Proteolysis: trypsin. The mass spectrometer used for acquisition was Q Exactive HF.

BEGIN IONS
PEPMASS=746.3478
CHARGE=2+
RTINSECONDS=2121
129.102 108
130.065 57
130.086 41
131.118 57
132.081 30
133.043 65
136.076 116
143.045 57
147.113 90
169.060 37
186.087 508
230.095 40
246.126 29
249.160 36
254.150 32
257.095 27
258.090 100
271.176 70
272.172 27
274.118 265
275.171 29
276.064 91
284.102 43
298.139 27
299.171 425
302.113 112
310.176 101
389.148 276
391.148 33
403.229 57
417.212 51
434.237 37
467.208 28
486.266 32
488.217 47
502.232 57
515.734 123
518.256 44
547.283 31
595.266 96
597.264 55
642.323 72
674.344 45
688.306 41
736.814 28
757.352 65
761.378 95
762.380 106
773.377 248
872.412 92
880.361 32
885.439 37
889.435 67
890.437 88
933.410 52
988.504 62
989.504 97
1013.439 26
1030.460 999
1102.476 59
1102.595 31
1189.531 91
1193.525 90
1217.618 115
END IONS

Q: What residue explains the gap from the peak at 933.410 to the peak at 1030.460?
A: It works out to 97.050, which fits proline (P) (residue mass 97.053).

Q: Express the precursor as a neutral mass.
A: 1490.681 Da, the result of (m/z minus 1.00728) times 2.

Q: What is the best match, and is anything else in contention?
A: ANLYPC(cam)PETAAER [very high]

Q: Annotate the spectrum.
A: 547.283 = y5, 773.377 = y7, 933.410 = y8, 467.208 = y8++, 1030.460 = y9, 515.734 = y9++, 1193.525 = y10, 597.264 = y10++, 186.087 = b2, 299.171 = b3, 1013.439 = y9-NH3, 169.060 = b2-NH3, 271.176 = a3, 230.095 = PC(cam)-CO internal, 258.090 = PC(cam) internal, 133.043 = immonium C(cam), 136.076 = immonium Y
Further peaks fit a co-eluting peptide: IC(cam)DLVQSGVDQGAK, charge 2, m/z 745.37; its peaks: 147.113 = y1, 275.171 = y3, 389.148 = b3, 403.229 = y4, 502.232 = b4, 518.256 = y5, 674.344 = y7, 761.378 = y8, 889.435 = y9, 988.504 = y10